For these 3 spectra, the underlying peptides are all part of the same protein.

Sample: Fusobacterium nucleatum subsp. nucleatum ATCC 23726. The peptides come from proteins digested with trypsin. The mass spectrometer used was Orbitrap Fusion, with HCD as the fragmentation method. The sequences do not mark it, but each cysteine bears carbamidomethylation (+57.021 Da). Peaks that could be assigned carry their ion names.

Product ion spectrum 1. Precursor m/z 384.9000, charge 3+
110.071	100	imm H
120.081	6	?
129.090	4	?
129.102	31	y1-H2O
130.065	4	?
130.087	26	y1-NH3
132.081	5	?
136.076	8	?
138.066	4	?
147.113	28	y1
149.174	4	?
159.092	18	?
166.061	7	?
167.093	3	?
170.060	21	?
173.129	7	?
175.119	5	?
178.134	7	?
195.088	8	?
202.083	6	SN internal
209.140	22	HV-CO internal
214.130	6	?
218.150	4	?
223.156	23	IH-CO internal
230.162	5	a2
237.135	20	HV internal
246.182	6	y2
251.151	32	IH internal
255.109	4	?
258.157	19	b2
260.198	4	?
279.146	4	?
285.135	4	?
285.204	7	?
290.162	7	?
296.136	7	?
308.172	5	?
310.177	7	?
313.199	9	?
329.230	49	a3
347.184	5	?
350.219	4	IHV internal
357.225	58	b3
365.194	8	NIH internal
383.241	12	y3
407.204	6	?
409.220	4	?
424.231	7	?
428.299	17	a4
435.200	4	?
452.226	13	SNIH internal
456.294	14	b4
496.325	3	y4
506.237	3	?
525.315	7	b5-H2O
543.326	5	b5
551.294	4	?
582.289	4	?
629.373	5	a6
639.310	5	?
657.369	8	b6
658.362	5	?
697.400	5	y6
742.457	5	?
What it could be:
#1 RTVVSNIHVK | firm, 99%

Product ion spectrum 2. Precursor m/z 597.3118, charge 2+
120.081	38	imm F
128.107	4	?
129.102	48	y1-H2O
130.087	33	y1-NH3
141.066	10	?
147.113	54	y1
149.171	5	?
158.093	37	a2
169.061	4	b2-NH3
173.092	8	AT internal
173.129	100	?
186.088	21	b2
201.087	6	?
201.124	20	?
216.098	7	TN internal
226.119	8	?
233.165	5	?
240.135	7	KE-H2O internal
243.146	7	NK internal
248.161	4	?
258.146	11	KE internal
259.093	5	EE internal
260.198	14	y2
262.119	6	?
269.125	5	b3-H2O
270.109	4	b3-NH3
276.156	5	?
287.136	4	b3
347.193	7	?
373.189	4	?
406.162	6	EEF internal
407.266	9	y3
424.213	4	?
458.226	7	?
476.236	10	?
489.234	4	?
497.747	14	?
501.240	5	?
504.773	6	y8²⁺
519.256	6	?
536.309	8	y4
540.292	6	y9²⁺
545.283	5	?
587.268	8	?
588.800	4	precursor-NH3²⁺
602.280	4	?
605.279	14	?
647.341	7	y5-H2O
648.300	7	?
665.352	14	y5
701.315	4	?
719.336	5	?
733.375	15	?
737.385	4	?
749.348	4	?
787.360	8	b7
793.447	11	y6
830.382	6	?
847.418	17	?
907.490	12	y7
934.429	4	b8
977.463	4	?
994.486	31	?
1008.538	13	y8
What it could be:
#1 NATNKEEFLK | firm, 99%

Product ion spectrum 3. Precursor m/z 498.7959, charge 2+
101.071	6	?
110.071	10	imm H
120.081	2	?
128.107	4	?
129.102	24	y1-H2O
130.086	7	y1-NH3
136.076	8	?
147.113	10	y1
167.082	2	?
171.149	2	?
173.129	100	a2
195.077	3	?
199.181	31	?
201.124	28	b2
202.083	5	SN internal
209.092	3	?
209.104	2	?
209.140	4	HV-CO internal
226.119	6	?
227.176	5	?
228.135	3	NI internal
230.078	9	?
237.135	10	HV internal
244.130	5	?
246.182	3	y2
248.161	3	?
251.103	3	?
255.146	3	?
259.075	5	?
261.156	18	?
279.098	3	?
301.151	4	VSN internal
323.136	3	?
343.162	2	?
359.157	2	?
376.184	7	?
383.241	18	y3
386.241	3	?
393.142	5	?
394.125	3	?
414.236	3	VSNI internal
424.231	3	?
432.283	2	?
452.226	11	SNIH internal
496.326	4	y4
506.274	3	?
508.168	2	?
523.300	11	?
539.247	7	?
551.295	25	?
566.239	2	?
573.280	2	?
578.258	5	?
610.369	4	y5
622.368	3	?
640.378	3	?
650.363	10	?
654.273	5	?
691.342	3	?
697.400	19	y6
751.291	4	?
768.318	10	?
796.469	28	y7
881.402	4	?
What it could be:
#1 TVVSNIHVK | firm, 99%
Likely also present: LLNDYDNK, 2+, precursor 497.75. Ions: b2 227.176, y2 261.156, y3 376.184, y4 539.247, y5 654.273, y6 768.318, y7 881.402

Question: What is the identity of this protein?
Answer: Ethanolamine ammonia-lyase small subunit (eutC, Q8RH35).

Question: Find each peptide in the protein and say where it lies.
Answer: NATNKEEFLK (61-70), RTVVSNIHVK (256-265), TVVSNIHVK (257-265).

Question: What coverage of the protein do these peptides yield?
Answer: 7% (20 of 295 residues).